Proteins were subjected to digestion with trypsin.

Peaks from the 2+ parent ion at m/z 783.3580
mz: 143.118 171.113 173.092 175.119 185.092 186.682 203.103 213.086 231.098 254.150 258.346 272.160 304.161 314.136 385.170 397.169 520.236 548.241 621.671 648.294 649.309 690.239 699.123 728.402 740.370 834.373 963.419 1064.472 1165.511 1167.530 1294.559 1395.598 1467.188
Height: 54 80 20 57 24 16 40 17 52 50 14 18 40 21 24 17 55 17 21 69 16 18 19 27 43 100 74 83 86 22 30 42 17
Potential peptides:
1) VATETTEWQSEER: secure
Mods: none
Formula: C65H100N18O27
Protein's organism: Salpingoeca rosetta
Annotation: y_1 +R (175.12), y_2 +E (304.16), y_4 +SE (520.24), y_5 +Q (648.29), y_6 +W (834.37), y_7 +E (963.42), y_8 +T (1064.47), y_9 +T (1165.51), y_10 +E (1294.56), y_11 +T (1395.60), b_2 +VA (171.11), b_3 +T (272.16), b_3-H2O (254.15), a_2 (143.12), int AT (173.09), int TT-H2O (185.09), int TT (203.10), int TE-H2O (213.09), int TE (231.10)